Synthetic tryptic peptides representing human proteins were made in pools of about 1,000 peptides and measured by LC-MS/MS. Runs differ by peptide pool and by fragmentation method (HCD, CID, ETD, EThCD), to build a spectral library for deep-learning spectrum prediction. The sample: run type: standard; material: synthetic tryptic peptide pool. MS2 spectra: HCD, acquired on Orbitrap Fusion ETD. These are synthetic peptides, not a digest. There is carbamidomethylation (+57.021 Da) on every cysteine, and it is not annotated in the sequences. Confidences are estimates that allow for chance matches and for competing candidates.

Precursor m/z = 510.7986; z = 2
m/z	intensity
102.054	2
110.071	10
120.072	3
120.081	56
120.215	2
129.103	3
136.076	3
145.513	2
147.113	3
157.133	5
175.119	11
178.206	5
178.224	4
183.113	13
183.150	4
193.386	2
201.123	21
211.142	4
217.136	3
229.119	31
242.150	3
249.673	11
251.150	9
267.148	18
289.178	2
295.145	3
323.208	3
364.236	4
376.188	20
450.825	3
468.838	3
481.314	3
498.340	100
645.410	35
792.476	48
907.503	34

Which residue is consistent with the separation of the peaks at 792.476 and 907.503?
The difference is 115.027, which corresponds to aspartate (D), residue mass 115.027.

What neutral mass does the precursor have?
1019.583 Da. Working: subtract the proton mass 1.00728 from the m/z, then multiply by 2.

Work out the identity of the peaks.
498.340: y4
120.081: immonium F
792.476: y6
645.410: y5
907.503: y7
229.119: b2
201.123: a2
376.188: b3
267.148: FF-28 internal
249.673: y4(2+)
175.119: y1
183.150: PI-28 internal
211.142: PI internal
481.314: y4-17
323.208: y5(2+)
295.145: FF internal

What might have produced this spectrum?
LDFFPILR, 99%

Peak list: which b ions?
b2 and b3.

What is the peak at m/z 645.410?
m/z 645.410 represents y5, namely the last 5 residues (FPILR), charge 1+.